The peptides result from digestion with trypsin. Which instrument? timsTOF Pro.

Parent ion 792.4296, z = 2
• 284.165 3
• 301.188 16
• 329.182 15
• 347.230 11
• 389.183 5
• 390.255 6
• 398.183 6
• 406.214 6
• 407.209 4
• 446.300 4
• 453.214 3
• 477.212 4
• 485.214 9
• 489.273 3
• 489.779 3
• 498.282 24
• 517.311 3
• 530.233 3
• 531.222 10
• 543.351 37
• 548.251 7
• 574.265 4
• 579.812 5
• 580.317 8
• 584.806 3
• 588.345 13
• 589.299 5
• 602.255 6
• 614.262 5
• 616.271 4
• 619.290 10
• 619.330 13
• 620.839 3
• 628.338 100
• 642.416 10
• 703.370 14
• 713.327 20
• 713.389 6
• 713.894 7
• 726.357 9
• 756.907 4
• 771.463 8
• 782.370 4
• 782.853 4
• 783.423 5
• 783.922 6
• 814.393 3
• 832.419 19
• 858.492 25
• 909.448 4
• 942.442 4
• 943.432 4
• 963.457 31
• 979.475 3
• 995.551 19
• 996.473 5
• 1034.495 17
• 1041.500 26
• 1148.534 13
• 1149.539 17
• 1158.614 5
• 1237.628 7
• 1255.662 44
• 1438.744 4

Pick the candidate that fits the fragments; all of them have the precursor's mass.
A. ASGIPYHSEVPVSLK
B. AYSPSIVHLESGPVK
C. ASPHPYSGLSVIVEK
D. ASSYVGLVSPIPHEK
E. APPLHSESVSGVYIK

Candidate A: ASGIPYHSEVPVSLK. Matched b and y ions by option: 20 for A, 1 for B, 2 for C, 3 for D and 1 for E.

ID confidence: very strong
Peak identities: 301.188 a4, 329.182 b4, 347.230 y3, 398.183 int(PYH), 446.300 y4, 485.214 int(PYHS), 489.273 y9-H2O 2+, 489.779 y9-H2O 2+ M+1, 498.282 y9 2+, 543.351 y5, 579.812 y10 2+, 589.299 b6, 614.262 int(PYHSE), 619.330 y11-H2O 2+, 628.338 y11 2+, 642.416 y6, 713.327 int(PYHSEV), 713.389 y13 2+, 713.894 y13 2+ M+1, 726.357 b7, 756.907 y14 2+, 771.463 y7, 783.423 prec-H2O 2+, 783.922 prec-H2O 2+ M+1, 858.492 y8, 942.442 b9, 995.551 y9, 1041.500 b10, 1158.614 y10, 1237.628 b12, 1255.662 y11